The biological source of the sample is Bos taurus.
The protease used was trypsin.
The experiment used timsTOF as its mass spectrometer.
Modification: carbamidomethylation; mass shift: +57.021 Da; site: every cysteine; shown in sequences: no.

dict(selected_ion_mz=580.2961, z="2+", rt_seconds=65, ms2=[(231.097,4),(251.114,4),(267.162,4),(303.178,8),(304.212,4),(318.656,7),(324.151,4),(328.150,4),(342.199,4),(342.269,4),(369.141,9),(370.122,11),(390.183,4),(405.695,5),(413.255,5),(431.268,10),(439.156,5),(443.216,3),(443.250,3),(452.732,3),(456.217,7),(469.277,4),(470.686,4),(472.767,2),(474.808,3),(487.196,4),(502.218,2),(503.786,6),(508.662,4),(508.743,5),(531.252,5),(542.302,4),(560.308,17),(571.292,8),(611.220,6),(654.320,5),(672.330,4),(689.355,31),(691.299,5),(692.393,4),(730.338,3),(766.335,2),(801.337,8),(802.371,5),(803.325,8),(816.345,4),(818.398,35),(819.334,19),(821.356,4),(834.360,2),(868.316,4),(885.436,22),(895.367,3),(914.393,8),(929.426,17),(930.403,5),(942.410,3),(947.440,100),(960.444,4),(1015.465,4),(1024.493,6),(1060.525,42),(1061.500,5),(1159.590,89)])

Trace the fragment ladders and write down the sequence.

The precursor ion at m/z 580.2961 carries charge 2+, so its neutral mass is 1158.578 Da.

y ladder (C-terminus first), start = water + proton (19.018):
y ion 431.268: +412.250 = an unread stretch
y ion 560.308: +129.040 = E
y ion 689.355: +129.047 = E
y ion 818.398: +129.043 = E
y ion 947.440: +129.042 = E
y ion 1060.525: +113.085 = L/I
Difference between MH+ and the last y ion: 99.06 = V

That gives VLEEEE[412.250]; these steps do not settle the rest. L = Leu or Ile.

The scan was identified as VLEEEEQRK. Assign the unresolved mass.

Gap 412.250 -> QRK (412.255)
Peptide mass: 1158.588 Da (calculated).

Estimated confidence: secure
Explained peaks:
| m/z | ion |
|---|---|
| 947.440 | y7 |
| 1159.590 | prec |
| 1060.525 | y8 |
| 818.398 | y6 |
| 689.355 | y5 |
| 560.308 | y4 |
| 929.426 | y7-H2O |
| 431.268 | y3 |
| 571.292 | prec-H2O(2+) |
| 672.330 | y5-NH3 |
| 342.199 | b3 |
| 542.302 | y4-H2O |